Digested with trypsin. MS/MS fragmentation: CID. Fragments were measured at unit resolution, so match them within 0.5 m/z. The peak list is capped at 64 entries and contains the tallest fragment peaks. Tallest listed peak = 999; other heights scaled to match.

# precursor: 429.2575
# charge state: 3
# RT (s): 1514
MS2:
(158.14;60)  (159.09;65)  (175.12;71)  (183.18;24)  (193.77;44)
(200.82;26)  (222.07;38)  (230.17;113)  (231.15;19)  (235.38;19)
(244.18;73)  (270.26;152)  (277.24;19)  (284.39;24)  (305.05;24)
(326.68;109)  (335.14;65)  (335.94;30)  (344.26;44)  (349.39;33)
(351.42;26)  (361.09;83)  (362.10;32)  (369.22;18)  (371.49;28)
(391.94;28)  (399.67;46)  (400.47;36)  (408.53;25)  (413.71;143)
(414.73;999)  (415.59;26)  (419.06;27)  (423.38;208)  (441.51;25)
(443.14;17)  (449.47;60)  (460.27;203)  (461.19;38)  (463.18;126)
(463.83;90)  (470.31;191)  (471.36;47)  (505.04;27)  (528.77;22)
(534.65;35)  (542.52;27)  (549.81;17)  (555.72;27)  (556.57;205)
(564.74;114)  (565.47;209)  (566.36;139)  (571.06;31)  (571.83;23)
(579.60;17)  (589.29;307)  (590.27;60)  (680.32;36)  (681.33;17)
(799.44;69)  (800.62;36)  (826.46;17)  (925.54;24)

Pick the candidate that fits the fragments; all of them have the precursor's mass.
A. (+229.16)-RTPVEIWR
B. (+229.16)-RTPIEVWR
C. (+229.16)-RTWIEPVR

B, sequence (+229.16)-RTPIEVWR. Compare the matched b and y ions: 10 for A, 16 for B and 7 for C.

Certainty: 0.99
Peak annotations: 175.12 [y1], 361.09 [y2], 460.27 [y3], 589.29 [y4], 799.44 [y6], 244.18 [b2^2], 349.39 [b4^2], 826.46 [b5], 413.71 [b5^2], 925.54 [b6], 463.18 [b6^2], 556.57 [b7^2], 470.31 [b2-17], 423.38 [parent-18^3], 159.09 [immonium W], 461.19 [y3 13C], 471.36 [b2-17 13C], 590.27 [y4 13C], 800.62 [y6 13C]